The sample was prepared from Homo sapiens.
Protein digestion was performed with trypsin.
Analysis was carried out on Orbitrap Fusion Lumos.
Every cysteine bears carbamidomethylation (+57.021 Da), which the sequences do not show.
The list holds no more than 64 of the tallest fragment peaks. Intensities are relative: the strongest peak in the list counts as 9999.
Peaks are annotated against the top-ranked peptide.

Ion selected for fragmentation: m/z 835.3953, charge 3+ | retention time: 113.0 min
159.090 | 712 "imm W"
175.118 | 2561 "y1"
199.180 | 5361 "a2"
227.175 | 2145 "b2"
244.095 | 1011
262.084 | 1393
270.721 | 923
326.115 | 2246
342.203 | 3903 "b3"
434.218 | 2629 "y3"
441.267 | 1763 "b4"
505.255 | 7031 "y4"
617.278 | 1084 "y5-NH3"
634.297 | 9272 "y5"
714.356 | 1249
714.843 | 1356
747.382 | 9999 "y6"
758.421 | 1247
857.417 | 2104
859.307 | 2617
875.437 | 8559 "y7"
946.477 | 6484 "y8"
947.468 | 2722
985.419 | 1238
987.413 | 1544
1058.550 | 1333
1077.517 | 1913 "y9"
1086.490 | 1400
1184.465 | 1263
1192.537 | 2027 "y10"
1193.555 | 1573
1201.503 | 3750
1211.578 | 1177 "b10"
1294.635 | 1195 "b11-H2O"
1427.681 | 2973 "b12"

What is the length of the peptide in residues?
21 amino acid residues.

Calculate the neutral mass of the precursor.
Mass (neutral) 2503.164 Da, computed as (m/z − 1.00728) × 3.

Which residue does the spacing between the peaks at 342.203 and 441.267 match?
Gap of 99.064 observed, consistent with residue mass 99.068 for valine (V).

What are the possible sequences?
LLDVKPWDDETDMAQLEACVR (99%)

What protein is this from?
Elongation factor 1-delta (EEF1D, P29692), residues 199 to 219.

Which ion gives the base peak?
The annotation at m/z 747.382 is y6, which stands for the last 6 residues (LEACVR), charge 1+.